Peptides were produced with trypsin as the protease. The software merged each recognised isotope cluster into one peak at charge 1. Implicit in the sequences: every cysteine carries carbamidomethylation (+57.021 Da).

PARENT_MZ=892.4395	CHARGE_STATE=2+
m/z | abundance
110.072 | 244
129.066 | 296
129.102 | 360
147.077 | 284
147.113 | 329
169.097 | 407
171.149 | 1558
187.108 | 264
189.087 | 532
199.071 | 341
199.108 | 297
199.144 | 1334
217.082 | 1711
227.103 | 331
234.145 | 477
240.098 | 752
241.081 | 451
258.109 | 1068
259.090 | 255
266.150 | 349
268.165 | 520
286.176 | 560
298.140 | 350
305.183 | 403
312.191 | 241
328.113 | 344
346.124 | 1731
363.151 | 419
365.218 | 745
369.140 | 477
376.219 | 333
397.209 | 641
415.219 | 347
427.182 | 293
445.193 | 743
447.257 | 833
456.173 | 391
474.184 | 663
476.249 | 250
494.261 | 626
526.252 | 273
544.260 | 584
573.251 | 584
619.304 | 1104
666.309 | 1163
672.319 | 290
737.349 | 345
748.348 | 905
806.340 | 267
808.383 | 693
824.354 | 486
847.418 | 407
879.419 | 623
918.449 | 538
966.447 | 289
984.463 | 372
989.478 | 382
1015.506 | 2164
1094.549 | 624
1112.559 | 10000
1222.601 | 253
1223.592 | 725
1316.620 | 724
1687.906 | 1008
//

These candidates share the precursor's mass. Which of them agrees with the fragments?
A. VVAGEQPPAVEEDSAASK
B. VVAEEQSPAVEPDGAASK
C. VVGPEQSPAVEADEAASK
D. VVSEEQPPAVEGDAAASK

Result: D, VVSEEQPPAVEGDAAASK. Matching b and y ions: 5 for A, 5 for B, 6 for C and 17 for D.

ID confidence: confident
Matched peaks: 129.102: y(1)-H2O, 147.113: y(1), 169.097: int PA, 171.149: a(2), 187.108: int VS, 189.087: int SE-CO, 199.071: int SE-H2O, 199.144: b(2), 217.082: int SE, 234.145: y(2), 240.098: int EQ-H2O, 241.081: int EE-H2O, 258.109: int EQ, 259.090: int EE, 266.150: int PPA, 268.165: b(3)-H2O, 286.176: b(3), 305.183: y(3), 328.113: int SEE-H2O, 346.124: int SEE, 365.218: int PPAV, 376.219: y(4), 397.209: b(4)-H2O, 415.219: b(4), 445.193: int VSEE, 447.257: y(5), 474.184: int SEEQ, 494.261: int PPAVE, 526.252: b(5)-H2O, 544.260: b(5), 619.304: y(7), 672.319: b(6), 748.348: y(8), 847.418: y(9), 918.449: y(10), 1015.506: y(11), 1094.549: y(12)-H2O, 1112.559: y(12), 1222.601: b(12), 1223.592: y(13)-NH3